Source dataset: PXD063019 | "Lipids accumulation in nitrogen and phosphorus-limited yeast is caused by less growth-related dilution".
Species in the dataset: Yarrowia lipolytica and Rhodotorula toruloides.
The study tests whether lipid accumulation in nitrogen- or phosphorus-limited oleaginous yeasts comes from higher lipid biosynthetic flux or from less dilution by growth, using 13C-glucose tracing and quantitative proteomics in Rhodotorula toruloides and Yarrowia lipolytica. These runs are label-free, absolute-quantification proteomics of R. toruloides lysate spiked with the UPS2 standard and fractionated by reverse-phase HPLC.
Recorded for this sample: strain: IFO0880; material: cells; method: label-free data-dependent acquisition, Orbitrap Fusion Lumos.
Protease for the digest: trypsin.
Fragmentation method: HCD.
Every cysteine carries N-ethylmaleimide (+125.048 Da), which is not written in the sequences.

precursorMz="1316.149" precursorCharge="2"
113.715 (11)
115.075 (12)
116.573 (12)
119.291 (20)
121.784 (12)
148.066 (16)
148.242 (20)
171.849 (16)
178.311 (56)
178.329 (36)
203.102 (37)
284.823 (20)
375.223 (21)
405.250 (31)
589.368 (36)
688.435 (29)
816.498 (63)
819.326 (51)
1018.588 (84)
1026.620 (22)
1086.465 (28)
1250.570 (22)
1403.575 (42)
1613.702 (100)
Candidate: HSQSTYDPSTPSDPLPPPILAVQPS - 0.60
Peak labels: 203.102 y2+, 405.250 PLPP internal, 589.368 PPPILA internal, 819.326 b7+, 1018.588 y10+, 1403.575 b13+, 1613.702 b15+